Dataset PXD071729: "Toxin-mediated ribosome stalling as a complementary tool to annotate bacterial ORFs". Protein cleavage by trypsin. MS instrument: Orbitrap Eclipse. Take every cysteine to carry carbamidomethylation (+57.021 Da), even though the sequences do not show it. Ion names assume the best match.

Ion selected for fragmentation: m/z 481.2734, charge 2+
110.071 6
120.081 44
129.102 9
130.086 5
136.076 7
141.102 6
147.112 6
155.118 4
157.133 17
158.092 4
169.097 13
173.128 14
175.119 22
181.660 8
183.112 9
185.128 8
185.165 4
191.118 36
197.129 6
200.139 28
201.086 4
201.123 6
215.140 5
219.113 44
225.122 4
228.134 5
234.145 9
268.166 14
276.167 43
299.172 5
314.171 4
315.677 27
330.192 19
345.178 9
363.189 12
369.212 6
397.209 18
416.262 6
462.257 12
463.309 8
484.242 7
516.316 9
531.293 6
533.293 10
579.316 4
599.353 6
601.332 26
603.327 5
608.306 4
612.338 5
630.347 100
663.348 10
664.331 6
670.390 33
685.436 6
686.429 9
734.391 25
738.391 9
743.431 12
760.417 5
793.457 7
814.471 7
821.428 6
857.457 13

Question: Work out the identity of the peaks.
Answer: 147.112 is y1, 234.145 is y2, 363.189 is y3, 462.257 is y4, 533.293 is y5, 630.347 is y6, 315.677 is y6++, 743.431 is y7, 814.471 is y8, 219.113 is b2, 599.353 is b6, 129.102 is y1-H2O, 130.086 is y1-NH3, 345.178 is y3-H2O, 612.338 is y6-H2O, 191.118 is a2, 141.102 is internal PA-CO, 157.133 is internal AI-CO, 169.097 is internal PA, 185.128 is internal AI, 268.166 is internal PAV, 397.209 is internal PAVE, 484.242 is internal PAVES, 120.081 is immonium F

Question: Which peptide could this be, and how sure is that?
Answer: FAIPAVESK (confidence 99%)
Probable co-eluting peptide: NLAM(ox)ELVR (2+), giving 175.119 is y1, 228.134 is b2, 299.172 is b3, 516.316 is y4, 663.348 is y5, 734.391 is y6